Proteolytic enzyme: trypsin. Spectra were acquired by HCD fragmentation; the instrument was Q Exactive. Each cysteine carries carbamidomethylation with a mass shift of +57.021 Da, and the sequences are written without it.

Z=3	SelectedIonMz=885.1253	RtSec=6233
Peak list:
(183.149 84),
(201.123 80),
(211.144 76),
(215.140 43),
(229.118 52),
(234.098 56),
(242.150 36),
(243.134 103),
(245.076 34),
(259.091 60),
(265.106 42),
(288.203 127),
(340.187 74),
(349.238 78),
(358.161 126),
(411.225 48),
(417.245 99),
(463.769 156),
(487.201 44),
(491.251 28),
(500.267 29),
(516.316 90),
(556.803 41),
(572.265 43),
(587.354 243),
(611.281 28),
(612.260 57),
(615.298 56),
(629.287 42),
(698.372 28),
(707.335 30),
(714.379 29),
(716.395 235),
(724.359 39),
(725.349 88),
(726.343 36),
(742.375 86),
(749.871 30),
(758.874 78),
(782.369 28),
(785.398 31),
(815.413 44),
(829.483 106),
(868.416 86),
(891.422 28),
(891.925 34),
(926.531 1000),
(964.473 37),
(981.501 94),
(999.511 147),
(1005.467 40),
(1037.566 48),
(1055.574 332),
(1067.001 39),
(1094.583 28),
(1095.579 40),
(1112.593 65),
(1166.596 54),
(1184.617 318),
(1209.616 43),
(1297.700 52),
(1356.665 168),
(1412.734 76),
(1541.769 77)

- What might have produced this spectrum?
  LAGSNEGIGSLIEDLEEPLEAVELR
How sure: near certain, 99%

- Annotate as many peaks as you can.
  {"926.531": "y8", "1055.574": "y9", "1184.617": "y10", "587.354": "y5", "716.395": "y6", "1356.665": "b14", "463.769": "y8^2", "999.511": "b11", "288.203": "y2", "358.161": "internal IED", "829.483": "y7", "243.134": "internal IE", "417.245": "y3", "981.501": "b11-H2O", "516.316": "y4", "725.349": "b8-NH3", "742.375": "b8", "868.416": "b10-H2O", "183.149": "internal PL-CO", "201.123": "internal SL", "1541.769": "y13", "1412.734": "y12", "211.144": "internal PL", "340.187": "internal EPL", "1112.593": "b12", "259.091": "internal EE", "612.260": "b7-NH3", "1166.596": "y10-H2O", "229.118": "internal DL", "1297.700": "y11", "411.225": "internal PLEA", "1037.566": "y9-H2O", "487.201": "internal EDLE", "572.265": "b6", "215.140": "internal IE-CO", "629.287": "b7", "724.359": "b8-H2O", "242.150": "b3", "245.076": "internal ED", "714.379": "a8", "782.369": "b9-NH3", "1094.583": "b12-H2O", "611.281": "b7-H2O"}

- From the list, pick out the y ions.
  y2, y3, y4, y5, y6, y7, y8, y9, y10, y11, y12 and y13.

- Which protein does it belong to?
  phosphoglucomutase (alpha-D-glucose-1,6-bisphosphate-dependent) (AT9943_LOCUS5174, A0A7G2E3S3, Arabidopsis thaliana), residues 623 to 647 (shared; other genes: 3).

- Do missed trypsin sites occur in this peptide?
  No site was missed.

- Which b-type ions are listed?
  b3, b6, b7, b8, b11, b12 and b14.